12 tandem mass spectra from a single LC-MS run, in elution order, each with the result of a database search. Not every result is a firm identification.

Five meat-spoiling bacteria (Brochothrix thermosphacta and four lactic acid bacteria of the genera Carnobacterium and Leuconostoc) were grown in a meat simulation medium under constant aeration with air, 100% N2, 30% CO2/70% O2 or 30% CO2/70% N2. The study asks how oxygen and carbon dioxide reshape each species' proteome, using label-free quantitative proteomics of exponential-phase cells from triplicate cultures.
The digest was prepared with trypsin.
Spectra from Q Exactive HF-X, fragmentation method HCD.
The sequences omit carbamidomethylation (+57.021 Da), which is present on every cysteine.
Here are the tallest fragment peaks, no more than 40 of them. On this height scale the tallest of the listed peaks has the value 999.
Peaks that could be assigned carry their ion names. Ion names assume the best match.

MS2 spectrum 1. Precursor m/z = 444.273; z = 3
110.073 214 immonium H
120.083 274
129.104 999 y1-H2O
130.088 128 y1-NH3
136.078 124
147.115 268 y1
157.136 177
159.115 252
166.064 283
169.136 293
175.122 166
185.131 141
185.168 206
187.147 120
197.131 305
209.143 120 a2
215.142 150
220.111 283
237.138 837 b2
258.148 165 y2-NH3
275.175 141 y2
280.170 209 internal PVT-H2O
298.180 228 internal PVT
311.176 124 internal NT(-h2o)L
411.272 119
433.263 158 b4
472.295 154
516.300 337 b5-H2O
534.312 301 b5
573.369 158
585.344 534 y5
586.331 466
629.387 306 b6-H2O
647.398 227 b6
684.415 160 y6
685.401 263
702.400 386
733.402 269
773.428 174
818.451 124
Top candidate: VHPVTLVNT(-h2o)LQK (85%)
Formula: C61H103N17O16
Backbone bonds with an ion: 7 of 11
Order not shown by the fragments: V1-H2, P3-V4, N8-L10

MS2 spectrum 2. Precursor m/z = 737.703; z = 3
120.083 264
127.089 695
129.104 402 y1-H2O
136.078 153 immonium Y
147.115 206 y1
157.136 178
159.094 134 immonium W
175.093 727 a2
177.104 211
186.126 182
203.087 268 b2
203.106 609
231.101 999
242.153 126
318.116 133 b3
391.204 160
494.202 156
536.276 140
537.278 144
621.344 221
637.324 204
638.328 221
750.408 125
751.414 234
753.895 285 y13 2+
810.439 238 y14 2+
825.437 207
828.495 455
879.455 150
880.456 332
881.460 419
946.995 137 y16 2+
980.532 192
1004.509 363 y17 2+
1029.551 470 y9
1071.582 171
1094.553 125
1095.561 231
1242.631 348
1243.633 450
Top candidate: AMDSWLYEGKPATHLAYEK with an M+1 precursor (90%)
Formula: C101H148N24O30S
Backbone bonds with an ion: 6 of 18
Order not shown by the fragments: A1-M2, S4-W5, Y7-K10, P11-E18

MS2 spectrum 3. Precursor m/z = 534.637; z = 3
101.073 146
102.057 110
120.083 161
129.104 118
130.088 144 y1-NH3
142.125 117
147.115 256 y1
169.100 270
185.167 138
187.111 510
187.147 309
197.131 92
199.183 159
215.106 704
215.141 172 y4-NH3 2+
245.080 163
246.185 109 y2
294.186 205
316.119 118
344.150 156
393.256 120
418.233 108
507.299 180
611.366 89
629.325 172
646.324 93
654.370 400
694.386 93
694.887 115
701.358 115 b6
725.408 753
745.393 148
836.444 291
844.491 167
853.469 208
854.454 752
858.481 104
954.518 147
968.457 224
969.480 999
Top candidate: KDTLNEIVQN(deam)LSVK (20%); KDTLNEIVQ(deam)NLSVK (5%)
The doubt is over which residue is modified.

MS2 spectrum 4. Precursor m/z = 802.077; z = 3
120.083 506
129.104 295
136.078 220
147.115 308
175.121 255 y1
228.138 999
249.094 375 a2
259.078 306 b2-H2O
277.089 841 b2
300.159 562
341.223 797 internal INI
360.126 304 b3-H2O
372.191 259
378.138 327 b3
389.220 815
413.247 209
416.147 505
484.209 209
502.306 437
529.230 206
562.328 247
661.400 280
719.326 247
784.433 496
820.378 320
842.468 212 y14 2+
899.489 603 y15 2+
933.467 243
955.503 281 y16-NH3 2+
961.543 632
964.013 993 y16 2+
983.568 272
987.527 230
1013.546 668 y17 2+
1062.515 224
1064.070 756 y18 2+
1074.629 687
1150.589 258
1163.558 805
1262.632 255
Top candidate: M(ox)ETVENNINILVVDDEDRIR with an M+1 precursor (90%)
Formula: C99H167N29O38S
Backbone bonds with an ion: 6 of 19
Source protein: Two-component response regulator (resD, A0A2X0RMS0)
Protein positions: 1-20
Protein's organism: Brochothrix thermosphacta
Order not shown by the fragments: M1-E2, N7-I19

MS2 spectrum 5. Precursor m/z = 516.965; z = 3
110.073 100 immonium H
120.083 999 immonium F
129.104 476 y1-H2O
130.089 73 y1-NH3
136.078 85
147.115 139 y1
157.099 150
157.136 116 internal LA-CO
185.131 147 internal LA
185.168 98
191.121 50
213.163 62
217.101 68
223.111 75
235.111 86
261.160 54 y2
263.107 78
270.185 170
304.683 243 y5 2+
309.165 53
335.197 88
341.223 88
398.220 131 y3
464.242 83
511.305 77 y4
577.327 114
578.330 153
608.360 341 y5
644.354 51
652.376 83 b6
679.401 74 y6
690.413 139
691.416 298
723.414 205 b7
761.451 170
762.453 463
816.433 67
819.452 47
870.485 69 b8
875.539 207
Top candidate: EID(-h2o)KLAAFAPLHNK (55%); E(-h2o)IDKLAAFAPLHNK (25%)
The doubt is over which residue is modified.
Source protein: Acetate kinase (ackA, A0A1D2LLN0)
Protein positions: 111-124
Protein's organism: Brochothrix thermosphacta

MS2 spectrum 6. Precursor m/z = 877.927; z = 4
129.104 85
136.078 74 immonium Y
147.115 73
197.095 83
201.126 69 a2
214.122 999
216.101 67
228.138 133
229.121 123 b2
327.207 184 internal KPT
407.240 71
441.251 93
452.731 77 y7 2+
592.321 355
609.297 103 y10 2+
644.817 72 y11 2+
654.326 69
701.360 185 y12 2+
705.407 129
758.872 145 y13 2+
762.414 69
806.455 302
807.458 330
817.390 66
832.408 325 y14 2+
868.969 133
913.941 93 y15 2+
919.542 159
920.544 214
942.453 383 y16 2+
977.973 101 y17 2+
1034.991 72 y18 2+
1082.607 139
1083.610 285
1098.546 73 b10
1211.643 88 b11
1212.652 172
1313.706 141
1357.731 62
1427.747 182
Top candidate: LDEN(deam)GKPTLELNDNAGYFDLAPTDLGENCRR (80%)

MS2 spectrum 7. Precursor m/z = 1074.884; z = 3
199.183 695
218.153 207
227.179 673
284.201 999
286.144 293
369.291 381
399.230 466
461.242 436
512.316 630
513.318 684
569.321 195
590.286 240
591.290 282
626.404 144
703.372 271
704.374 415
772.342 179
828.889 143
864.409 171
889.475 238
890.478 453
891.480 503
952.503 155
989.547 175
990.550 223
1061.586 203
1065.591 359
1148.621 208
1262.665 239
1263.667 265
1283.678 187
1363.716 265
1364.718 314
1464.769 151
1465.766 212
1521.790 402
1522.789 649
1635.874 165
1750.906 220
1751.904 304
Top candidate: unknown

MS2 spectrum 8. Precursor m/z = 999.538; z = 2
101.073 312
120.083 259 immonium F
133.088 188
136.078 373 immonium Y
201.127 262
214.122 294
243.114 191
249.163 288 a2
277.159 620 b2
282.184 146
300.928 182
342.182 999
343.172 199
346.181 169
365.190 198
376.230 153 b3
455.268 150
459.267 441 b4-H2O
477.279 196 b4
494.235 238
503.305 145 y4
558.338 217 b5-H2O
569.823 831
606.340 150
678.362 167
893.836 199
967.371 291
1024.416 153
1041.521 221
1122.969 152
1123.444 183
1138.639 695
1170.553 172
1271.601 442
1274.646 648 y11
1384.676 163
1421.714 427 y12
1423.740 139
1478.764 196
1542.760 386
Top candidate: LYVTVFPEDTESIAVWK with an M+1 precursor (90%)
Formula: C95H141N19O28
Backbone bonds with an ion: 6 of 16
Source protein: Alanine--tRNA ligase (alaS, A0A1D2KAI1)
Protein positions: 125-141
Protein's organism: Brochothrix thermosphacta
Order not shown by the fragments: L1-Y2, P7-I13, A14-K17

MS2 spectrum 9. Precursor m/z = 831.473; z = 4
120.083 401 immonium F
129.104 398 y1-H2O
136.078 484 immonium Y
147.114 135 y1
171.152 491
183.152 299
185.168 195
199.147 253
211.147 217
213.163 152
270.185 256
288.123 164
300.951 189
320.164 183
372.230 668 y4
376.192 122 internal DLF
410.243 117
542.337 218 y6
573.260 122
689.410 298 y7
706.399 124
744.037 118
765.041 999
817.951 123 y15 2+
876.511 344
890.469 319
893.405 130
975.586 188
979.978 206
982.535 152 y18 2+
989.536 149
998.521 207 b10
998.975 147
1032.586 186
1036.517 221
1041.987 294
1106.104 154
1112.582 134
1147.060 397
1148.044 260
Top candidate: EIKPVSTGADLFVDTLINNKVDYVFGIPGAK with an M+2 precursor (55%)

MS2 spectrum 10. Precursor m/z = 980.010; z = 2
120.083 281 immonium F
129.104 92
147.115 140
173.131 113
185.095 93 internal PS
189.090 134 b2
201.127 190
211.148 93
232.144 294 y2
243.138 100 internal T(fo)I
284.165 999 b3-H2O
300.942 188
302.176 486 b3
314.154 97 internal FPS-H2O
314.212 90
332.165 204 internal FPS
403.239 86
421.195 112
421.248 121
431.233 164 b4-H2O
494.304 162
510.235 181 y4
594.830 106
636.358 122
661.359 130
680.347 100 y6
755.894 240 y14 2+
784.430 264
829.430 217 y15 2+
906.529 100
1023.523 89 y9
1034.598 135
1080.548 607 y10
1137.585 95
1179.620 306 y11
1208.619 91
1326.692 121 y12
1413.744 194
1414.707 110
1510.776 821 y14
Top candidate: STIFPSFVGTT(fo)IAVYDGR (45%); STIFPSFVGT(fo)TIAVYDGR (45%)
The doubt is over which residue is modified.
Source protein: Small ribosomal subunit protein uS19 (rpsS, A0A1D2LH67)
Protein positions: 38-55
Protein's organism: Brochothrix thermosphacta

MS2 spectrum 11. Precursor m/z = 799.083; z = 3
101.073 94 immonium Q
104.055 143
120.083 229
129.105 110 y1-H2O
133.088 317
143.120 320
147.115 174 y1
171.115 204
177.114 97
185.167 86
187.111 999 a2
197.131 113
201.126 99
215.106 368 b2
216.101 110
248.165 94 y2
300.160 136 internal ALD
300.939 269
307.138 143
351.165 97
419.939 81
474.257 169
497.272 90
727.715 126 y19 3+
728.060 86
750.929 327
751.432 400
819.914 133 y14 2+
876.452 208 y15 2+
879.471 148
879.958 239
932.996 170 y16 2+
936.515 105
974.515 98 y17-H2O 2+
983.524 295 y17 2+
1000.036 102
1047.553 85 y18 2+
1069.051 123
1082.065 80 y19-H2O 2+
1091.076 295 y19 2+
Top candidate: DVSQTILTALDNENIQILQTK with a calcium ion in place of two protons (+37.947 Da) (unlocalised) (40%)

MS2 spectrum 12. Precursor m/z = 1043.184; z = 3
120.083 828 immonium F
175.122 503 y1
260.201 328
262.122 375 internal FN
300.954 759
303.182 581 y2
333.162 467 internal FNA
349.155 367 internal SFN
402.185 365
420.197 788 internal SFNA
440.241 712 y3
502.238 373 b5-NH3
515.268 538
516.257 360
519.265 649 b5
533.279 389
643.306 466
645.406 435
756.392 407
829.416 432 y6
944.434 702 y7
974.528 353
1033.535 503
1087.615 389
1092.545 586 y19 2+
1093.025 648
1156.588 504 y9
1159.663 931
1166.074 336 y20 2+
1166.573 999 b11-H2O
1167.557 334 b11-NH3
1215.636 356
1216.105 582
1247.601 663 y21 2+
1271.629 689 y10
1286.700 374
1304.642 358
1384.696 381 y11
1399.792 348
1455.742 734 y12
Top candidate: VSFNALYFANGDEELALDLVDEM(ox)IHQR with an M+2 precursor (85%)
Formula: C138H209N35O46S
Backbone bonds with an ion: 13 of 26
Order not shown by the fragments: V1-A5, A9-L15, L19-V20, E22-I24